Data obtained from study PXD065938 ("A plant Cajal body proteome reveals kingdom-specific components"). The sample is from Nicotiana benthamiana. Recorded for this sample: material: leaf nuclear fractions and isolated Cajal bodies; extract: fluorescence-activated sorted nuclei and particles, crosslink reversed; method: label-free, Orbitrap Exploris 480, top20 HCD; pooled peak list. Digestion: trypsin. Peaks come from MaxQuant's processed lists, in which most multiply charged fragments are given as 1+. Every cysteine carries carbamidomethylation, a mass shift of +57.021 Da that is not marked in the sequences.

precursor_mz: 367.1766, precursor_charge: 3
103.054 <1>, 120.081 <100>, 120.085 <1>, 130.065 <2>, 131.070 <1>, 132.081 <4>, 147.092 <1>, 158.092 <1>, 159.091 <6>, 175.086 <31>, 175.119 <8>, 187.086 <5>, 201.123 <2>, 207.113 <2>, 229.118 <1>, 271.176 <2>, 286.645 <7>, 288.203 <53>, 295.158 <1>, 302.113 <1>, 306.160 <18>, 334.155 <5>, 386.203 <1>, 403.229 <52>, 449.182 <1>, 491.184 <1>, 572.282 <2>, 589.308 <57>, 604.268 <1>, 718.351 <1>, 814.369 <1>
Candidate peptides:
1. FSFEAFSHK: 70%
Marked peaks:
103.054 <1> n/a, 120.081 <100> F immonium, 120.085 <1> n/a, 130.065 <2> n/a, 131.070 <1> n/a, 132.081 <4> n/a, 147.092 <1> n/a, 158.092 <1> n/a, 159.091 <6> n/a, 175.086 <31> n/a, 175.119 <8> n/a, 187.086 <5> n/a, 201.123 <2> n/a, 207.113 <2> a2, 229.118 <1> n/a, 271.176 <2> n/a, 286.645 <7> y5-NH3++, 288.203 <53> n/a, 295.158 <1> y5++, 302.113 <1> n/a, 306.160 <18> n/a, 334.155 <5> n/a, 386.203 <1> n/a, 403.229 <52> n/a, 449.182 <1> n/a, 491.184 <1> n/a, 572.282 <2> y5-NH3, 589.308 <57> y5, 604.268 <1> n/a, 718.351 <1> y6, 814.369 <1> n/a